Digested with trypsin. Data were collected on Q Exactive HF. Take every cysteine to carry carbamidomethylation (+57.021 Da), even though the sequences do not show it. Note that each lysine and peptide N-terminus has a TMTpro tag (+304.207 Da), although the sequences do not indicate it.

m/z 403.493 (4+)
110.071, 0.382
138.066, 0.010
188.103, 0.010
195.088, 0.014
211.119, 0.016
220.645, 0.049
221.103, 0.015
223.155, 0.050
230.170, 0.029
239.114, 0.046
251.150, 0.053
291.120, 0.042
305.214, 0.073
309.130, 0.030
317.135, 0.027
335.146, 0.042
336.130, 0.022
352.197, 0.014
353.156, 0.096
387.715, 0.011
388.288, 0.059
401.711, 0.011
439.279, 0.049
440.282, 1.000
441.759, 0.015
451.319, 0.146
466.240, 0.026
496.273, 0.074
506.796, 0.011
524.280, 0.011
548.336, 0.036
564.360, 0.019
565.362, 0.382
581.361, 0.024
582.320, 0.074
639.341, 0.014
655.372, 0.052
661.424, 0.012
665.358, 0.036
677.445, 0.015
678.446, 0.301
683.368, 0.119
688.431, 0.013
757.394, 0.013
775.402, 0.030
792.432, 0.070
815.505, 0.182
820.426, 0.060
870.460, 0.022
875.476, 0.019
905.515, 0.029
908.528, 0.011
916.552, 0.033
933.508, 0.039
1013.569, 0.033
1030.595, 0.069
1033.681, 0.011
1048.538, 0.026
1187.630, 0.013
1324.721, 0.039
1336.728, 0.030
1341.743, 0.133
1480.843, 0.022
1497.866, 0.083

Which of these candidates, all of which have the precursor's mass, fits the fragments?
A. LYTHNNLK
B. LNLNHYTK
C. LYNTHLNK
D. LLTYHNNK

It's C: LYNTHLNK.

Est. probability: 99%
Ions assigned: 110.07: imm. H; 305.21: whole tag; 335.15: int(NTH-H2O); 352.20: int(THL); 353.16: int(NTH); 451.32: y1; 466.24: int(NTHL); 506.80: y6-H2O 2+; 548.34: y2-NH3; 565.36: y2; 581.36: b2; 661.42: y3-NH3; 678.45: y3; 815.51: y4; 905.52: a5; 916.55: y5; 933.51: b5; 1013.57: y6-NH3; 1030.60: y6